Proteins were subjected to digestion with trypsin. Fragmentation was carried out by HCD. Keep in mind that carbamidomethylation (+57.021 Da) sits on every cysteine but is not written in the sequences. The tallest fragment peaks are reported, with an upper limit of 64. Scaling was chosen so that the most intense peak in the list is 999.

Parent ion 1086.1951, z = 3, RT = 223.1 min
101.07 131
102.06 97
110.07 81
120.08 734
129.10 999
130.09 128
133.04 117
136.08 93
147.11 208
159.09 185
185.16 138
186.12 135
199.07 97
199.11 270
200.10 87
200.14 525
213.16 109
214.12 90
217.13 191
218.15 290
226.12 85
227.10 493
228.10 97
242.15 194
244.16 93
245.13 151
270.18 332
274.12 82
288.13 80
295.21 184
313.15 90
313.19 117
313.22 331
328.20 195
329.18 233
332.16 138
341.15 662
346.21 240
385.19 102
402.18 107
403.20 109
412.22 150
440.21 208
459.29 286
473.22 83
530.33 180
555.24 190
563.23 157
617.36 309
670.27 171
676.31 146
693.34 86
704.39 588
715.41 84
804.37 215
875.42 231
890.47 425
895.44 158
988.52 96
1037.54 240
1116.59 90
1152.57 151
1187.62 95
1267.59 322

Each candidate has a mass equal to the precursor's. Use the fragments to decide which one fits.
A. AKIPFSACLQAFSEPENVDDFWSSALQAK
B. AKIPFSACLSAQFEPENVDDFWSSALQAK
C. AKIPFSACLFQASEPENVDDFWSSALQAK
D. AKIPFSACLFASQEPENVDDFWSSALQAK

A = AKIPFSACLQAFSEPENVDDFWSSALQAK.

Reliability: 99%
Peak identities: 101.07 Q immonium, 102.06 E immonium, 120.08 F immonium, 129.10 y1-H2O, 130.09 y1-NH3, 133.04 C(cam) immonium, 147.11 y1, 159.09 W immonium, 186.12 int NV-CO, 199.11 int EP-CO, 200.10 int QA, 200.14 b2, 214.12 int NV, 217.13 int PF-CO, 218.15 y2, 227.10 int EP, 242.15 int LQ, 245.13 int PF, 274.12 int CL, 295.21 b3-H2O, 313.19 int LQA, 313.22 b3, 328.20 y3-H2O, 329.18 y3-NH3, 332.16 int PFS, 341.15 int PEN, 346.21 y3, 402.18 int CLQ, 403.20 int PFSA, 440.21 int PENV, 459.29 y4, 473.22 int ACLQ, 530.33 y5, 555.24 int PENVD, 563.23 int PFSAC, 617.36 y6, 670.27 int PENVDD, 676.31 int PFSACL, 704.39 y7, 715.41 b7, 890.47 y8, 988.52 b9, 1037.54 y9, 1116.59 b10, 1152.57 y10, 1187.62 b11, 1267.59 y11